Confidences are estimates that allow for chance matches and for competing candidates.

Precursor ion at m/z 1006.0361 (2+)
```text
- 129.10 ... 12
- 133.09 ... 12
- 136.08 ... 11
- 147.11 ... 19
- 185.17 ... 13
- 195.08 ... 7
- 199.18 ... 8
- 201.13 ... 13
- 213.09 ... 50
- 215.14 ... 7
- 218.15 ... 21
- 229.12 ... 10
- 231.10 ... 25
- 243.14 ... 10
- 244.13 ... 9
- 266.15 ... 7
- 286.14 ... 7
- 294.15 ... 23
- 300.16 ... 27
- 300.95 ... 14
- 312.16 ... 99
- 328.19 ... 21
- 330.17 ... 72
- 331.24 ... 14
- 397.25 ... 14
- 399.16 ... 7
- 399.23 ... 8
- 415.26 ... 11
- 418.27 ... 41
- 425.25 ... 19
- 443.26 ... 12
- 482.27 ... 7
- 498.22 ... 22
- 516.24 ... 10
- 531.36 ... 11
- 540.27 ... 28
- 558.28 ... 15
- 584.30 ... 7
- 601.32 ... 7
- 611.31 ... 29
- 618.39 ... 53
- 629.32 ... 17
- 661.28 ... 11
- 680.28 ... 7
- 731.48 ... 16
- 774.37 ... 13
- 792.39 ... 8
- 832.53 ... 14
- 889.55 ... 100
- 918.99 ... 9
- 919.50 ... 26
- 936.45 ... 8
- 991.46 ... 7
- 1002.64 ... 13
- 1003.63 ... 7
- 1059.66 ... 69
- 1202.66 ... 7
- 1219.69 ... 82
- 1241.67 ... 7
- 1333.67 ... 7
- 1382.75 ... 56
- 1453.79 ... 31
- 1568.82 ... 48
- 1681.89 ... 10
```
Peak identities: y1-H2O 129.10, immonium Y 136.08, y1 147.11, y2-NH3 201.13, b2-H2O 213.09, internal TI 215.14, y2 218.15, internal ID 229.12, b2 231.10, internal IDA 300.16, b3-H2O 312.16, internal VID 328.19, b3 330.17, y3 331.24, internal VIDA 399.23, a4 415.26, y4 418.27, b4-H2O 425.25, b4 443.26, y5 531.36, b5-H2O 540.27, b5 558.28, a6 601.32, b6-H2O 611.31, y6 618.39, b6 629.32, y7 731.48, b7-H2O 774.37, b7 792.39, y8 832.53, y9 889.55, y10 1002.64, y11 1059.66, y12-NH3 1202.66, y12 1219.69, y13 1382.75, y14 1453.79, y15 1568.82, y16 1681.89
Suggested sequence: ETVIDAYC[+57.0215]GIGTISLSLAK - 0.99
Modified residues: carbamidomethylation on C8; Theoretical neutral mass: 2010.0343 Da; Precursor mass error: +11.6 ppm; Matched intensity: 81%; Cleavages seen: 17 of 18; Observed mass: 2010.058 Da; Residues the ladder does not order: E1-T2

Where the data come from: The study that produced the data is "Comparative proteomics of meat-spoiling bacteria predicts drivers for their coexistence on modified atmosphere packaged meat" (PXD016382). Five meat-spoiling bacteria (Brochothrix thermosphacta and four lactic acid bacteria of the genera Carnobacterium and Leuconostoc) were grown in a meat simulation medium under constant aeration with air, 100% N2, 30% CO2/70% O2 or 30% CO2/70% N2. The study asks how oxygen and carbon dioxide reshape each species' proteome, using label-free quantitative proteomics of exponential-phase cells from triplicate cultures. Sample conditions: material: bacterial cells; medium: meat simulation medium; time: exponential growth phase. Proteolysis: trypsin. MS2 spectra: HCD, acquired on Q Exactive HF-X.